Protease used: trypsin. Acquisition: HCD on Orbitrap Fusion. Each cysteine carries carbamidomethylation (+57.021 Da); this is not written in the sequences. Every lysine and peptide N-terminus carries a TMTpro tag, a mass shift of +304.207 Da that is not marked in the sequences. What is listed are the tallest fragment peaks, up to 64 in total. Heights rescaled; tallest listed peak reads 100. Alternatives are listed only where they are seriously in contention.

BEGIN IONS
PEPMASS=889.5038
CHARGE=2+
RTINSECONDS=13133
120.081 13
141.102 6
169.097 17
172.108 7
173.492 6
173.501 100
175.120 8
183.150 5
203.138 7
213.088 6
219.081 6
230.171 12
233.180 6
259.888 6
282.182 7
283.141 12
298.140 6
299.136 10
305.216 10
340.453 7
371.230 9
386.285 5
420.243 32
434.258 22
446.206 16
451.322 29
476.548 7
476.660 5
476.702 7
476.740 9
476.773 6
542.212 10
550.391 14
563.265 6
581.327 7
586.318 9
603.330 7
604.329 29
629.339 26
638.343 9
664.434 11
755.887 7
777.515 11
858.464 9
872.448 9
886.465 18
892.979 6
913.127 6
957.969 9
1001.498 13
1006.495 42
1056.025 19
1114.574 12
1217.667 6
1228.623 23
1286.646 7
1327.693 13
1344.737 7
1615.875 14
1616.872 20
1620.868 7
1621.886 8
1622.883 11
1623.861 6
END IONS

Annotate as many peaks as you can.
451.322 [y1], 1228.623 [b8], 434.258 [b1], 550.391 [y2], 1001.498 [b6], 1327.693 [b9], 120.081 [F immonium], 1114.574 [b7], 777.515 [y4], 664.434 [y3], 305.216 [cleaved tag], 638.343 [b3], 872.448 [b5], 581.327 [b2], 1344.737 [y9]

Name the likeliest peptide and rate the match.
1) EFGFSELNVK (prob. 99%)